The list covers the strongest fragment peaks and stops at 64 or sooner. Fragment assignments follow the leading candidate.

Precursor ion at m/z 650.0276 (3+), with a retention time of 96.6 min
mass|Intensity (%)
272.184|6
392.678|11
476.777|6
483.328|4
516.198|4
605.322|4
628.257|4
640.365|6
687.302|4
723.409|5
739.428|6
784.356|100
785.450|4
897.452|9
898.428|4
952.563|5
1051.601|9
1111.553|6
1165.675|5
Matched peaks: y6 at 687.302; y7 +P at 784.356; y7++ at 392.678; y8 +I at 897.452; y11++ +VNV at 605.322; b6 at 640.365; b7 +V at 739.428; b9 +VN at 952.563; b10 +V at 1051.601
Best hit: ANILEVVVNVIPNT[Dehydrated]EGER [20%]; ANILEVVVNVIPNTEGE[Dehydrated]R [10%]; ANILEVVVNVIPNTE[Dehydrated]GER [10%]; none of these [60%]
Observed mass: 1947.061 Da

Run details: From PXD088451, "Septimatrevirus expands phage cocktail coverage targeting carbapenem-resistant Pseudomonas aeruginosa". Protease used: trypsin. Mass spectrometer: timsTOF HT.